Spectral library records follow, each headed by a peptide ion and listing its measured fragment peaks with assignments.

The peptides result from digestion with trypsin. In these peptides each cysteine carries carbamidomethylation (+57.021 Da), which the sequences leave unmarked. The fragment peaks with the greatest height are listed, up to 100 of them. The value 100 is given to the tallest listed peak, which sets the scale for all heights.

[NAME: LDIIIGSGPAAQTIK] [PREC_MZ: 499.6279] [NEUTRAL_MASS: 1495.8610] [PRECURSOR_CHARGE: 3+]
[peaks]
106.459 6
110.071 75
113.071 25
115.087 11
119.050 9
120.081 78
120.805 5
127.050 21
127.086 26
129.102 100 = y1-H2O
130.086 37 = y1-NH3
131.081 10
133.043 22
136.076 33
136.475 5
141.102 21
143.082 6
147.113 59 = y1
155.081 12
159.076 6
164.328 6
169.097 13
175.118 13
183.113 30
187.144 35
197.129 7
199.181 52
201.123 38 = a2
215.138 7
216.517 6
226.119 9 = internal-GPA
227.175 26
229.119 54 = b2
230.115 8
240.135 6 = internal-PAA
258.148 7
261.973 6
267.117 8
284.149 21
286.140 12
297.158 6 = internal-GPAA
314.208 6 = a3
342.202 58 = b3
361.246 10 = y3
418.221 11
427.290 8 = a4
455.286 29 = b4
465.098 6
472.270 6 = y4-NH3
560.338 34 = y5
631.374 44 = y6
634.303 7
728.428 33 = y7
929.490 23 = y10
930.506 11
1042.486 7
END
Est. probability: 0.99

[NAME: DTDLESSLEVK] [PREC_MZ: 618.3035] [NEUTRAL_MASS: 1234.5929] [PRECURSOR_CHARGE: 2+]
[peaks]
86.096 88 = L/I immonium
87.055 3
88.039 27 = a1
91.054 2
101.071 5
102.055 9 = E immonium
104.053 2
110.071 21
111.055 5
120.081 12
126.055 11
129.065 5
129.102 45 = y1-H2O
130.050 3
130.086 21 = y1-NH3
133.086 2
136.076 31
144.065 73
147.113 37 = y1
153.066 7
159.076 2
171.076 18
173.129 3 = internal-SL-CO
175.120 2
183.113 3 = internal-SL-H2O
183.149 3
187.071 2
187.144 10
189.087 100 = a2
191.117 5
198.087 2
199.071 92 = b2-H2O
201.123 44 = internal-SL
205.097 3
215.139 8 = internal-LE-CO
217.082 54 = b2
219.113 6
227.066 3
228.171 7 = y2-H2O
229.118 20 = internal-DL
237.123 10
242.112 10
243.134 20 = internal-LE
246.181 33 = y2
250.118 26
261.973 3
270.145 8
278.113 7
284.160 3
286.104 2
288.081 2
290.150 3
296.087 3
314.098 82 = b3-H2O
314.131 4
318.180 2
330.166 13 = internal-TDL
332.108 87 = b3
340.152 2 = internal-DLE-H2O
342.201 3 = internal-LEV
349.152 5
357.212 17 = y3-H2O
358.158 10 = internal-DLE
371.193 3
375.223 13 = y3
381.179 2
389.211 2
399.186 18
417.197 22 = a4
427.181 3 = b4-H2O
441.196 2
445.192 13 = b4
472.251 2
488.303 8 = y4
496.209 2
498.256 2
510.215 2
514.213 2
516.264 3
528.227 10
543.323 5
546.241 9
556.225 3 = b5-H2O
571.316 10
575.338 16 = y5
627.300 3
645.307 3
662.372 69 = y6
668.346 5
741.296 2
762.387 2
773.404 19 = y7-H2O
774.377 3
791.414 75 = y7
810.456 2
904.497 34 = y8
906.485 2
959.460 6
1019.528 37 = y9
1138.358 2
END
Est. probability: 0.99